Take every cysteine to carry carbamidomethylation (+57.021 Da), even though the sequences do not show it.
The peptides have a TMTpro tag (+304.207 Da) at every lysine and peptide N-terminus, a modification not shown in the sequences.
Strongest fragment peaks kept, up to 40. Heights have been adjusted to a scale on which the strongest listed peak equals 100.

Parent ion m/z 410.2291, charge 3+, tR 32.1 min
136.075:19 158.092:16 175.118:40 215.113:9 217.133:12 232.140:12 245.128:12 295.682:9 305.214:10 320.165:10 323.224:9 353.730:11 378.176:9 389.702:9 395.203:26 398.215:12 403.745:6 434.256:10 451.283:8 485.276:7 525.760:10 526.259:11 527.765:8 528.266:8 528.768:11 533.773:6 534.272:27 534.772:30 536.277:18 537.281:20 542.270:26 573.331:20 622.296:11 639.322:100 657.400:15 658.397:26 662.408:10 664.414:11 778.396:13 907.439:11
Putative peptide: ERPFYGR
Reliability: 0.99
Modified residues: only the fixed ones
Molecular formula: C50[13C]7H86N14[15N]2O14
Precursor mass error: -2.5 ppm
Intensity explained: 60%
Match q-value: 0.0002
Organism: Homo sapiens
Order not shown by the fragments: none
Identified fragments: 639.322 (y5) | 175.118 (y1) | 542.270 (y4) | 395.203 (y3) | 573.331 (b2-17) | 136.075 (immonium Y) | 158.092 (y1-17) | 778.396 (y6-17) | 398.215 (y6^2) | 245.128 (int PF) | 217.133 (int PF-28) | 232.140 (y2) | 622.296 (y5-17) | 434.256 (b1) | 305.214 (cleaved tag) | 320.165 (y5^2) | 378.176 (y3-17) | 295.682 (b2^2) | 215.113 (y2-17) | 389.702 (y6-17^2)

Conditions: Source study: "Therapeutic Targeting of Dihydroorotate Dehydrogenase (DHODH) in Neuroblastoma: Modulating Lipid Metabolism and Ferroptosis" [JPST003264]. The material is from Homo sapiens. Protease for the digest: trypsin. Tandem mass spectra were obtained on Orbitrap Fusion Lumos by means of HCD fragmentation.